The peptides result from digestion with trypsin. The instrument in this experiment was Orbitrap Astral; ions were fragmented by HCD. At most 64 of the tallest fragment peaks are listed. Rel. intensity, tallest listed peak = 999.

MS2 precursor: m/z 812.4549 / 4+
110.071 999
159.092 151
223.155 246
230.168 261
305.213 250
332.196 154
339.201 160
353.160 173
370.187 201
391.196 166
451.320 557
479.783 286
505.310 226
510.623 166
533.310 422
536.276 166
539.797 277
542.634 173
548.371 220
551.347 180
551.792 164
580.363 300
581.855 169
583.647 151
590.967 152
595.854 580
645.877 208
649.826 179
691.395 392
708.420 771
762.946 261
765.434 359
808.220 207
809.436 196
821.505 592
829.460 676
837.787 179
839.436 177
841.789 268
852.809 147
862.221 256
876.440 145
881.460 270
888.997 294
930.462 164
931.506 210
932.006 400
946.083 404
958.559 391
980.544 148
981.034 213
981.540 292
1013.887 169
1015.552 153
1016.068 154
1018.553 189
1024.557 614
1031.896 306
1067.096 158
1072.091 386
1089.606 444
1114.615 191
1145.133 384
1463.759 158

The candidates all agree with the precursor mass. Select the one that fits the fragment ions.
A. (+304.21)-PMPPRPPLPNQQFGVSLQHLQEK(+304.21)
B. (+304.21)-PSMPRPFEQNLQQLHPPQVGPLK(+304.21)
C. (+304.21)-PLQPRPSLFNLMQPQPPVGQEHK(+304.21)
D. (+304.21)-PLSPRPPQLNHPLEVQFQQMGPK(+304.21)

A; (+304.21)-PMPPRPPLPNQQFGVSLQHLQEK(+304.21).

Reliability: very strong
Assignments:
451.320,y1 +K(+304.21)
580.363,y2 +E
708.420,y3 +Q
821.505,y4 +L
958.559,y5 +H
479.783,y5(2+)
980.544,y14(2+)
533.310,b2 +(+304.21)-PM
595.854,b8(2+)
765.434,b11(2+) +PNQ
829.460,b12(2+) +Q
931.506,b14(2+) +FG
981.034,b15(2+) +V
1024.557,b16(2+) +S
1145.133,b18(2+) +LQ
809.436,b19(3+) +H
691.395,y3-NH3
1015.552,b16-H2O(2+)
1072.091,b17-H2O(2+)
505.310,a2
391.196,int(FGVS)
110.071,imm H
305.213,intact tag
932.006,b14(2+) M+1
981.540,b15(2+) M+1